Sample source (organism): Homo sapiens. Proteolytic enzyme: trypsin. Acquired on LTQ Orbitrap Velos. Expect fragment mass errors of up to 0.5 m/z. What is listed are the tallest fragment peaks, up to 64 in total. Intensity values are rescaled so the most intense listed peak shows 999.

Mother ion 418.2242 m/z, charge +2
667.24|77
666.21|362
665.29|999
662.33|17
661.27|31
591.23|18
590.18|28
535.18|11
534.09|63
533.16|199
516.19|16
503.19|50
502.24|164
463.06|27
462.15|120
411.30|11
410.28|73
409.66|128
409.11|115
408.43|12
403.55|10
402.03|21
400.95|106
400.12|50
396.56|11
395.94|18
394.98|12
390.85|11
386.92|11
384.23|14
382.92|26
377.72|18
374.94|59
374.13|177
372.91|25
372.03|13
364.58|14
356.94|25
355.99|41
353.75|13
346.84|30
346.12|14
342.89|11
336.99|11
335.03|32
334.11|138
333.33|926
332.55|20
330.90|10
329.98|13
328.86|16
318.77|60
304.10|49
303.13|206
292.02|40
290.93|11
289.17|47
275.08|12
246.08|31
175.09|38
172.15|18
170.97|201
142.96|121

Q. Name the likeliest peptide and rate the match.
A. GLYQAAGR (0.98)

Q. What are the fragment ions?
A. 142.96 is a2; 170.97 is b2; 175.09 is y1; 303.13 is y3; 333.33 is y6++; 334.11 is b3; 374.13 is y4; 374.94 is y4 M+1; 409.11 is parent-H2O++; 462.15 is b4; 463.06 is b4 M+1; 502.24 is y5; 503.19 is y5 M+1; 533.16 is b5; 534.09 is b5 M+1; 661.27 is b7; 662.33 is b7 M+1; 665.29 is y6; 666.21 is y6 M+1

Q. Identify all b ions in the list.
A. b2, b3, b4, b5 and b7.